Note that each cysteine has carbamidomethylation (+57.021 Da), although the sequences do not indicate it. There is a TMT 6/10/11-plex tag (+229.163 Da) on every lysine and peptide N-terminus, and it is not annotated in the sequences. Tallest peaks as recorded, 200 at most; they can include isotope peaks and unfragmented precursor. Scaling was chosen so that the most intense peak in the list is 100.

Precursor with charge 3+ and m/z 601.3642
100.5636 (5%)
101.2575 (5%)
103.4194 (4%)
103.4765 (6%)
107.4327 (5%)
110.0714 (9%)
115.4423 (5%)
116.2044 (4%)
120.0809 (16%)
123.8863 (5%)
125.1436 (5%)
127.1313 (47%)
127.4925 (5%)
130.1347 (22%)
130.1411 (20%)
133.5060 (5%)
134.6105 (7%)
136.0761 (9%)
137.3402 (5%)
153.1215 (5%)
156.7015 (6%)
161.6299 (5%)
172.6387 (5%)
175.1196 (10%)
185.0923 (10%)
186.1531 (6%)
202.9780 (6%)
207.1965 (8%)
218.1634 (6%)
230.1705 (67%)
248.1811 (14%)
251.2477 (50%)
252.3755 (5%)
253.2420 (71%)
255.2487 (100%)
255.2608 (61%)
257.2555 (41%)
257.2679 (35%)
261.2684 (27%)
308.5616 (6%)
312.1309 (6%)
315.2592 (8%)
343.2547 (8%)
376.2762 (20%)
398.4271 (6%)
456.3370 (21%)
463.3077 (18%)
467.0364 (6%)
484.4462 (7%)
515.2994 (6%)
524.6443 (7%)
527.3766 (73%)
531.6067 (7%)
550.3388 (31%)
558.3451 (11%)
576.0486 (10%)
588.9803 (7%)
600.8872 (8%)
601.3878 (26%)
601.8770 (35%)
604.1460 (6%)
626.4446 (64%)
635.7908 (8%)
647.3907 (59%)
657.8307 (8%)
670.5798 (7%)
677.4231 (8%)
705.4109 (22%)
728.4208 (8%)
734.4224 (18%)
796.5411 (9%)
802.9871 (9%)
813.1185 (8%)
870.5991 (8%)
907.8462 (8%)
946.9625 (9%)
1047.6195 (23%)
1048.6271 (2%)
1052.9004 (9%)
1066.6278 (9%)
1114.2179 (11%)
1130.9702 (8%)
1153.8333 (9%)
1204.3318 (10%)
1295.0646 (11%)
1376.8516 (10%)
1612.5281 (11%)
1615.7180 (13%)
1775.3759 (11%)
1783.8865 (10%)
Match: LLAVLGGNTSPSSK
Probability correct: 99%
Alternatives: none found
Mods: only the fixed ones
Chemical formula: C74[13C]8H142N18[15N]2O24
Monoisotopic mass: 1801.0715 Da
Precursor error: -0.4 ppm
Intensity explained: 33%
Protein match: Large ribosomal subunit protein P2 (A0A3Q2CU71)
Species: Cyprinodon variegatus
Specificity: one end was not made by the enzyme
Order taken from the database: L5-G6, G7-T9
Fragment matches:
  127.1313 tag reporter
  130.1347 tag reporter
  130.1411 tag reporter
  230.1705 whole tag
  315.2592 a1
  343.2547 b1
  376.2762 y1
  456.3370 b2
  463.3077 y2
  527.3766 b3
  550.3388 y3
  626.4446 b4
  647.3907 y4
  734.4224 y5
  796.5411 b6

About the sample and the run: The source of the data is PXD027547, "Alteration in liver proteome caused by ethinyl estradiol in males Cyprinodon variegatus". The sample was taken from Cyprinodon variegatus. The sample: run type: fraction series; material: liver; sex: male; TMT mix: 5 ethinyl estradiol 100 ng/L pools and 5 solvent control (DMSO) pools; time: 7 days exposure. Digestion enzyme: trypsin. The spectra were recorded on LTQ Orbitrap Elite.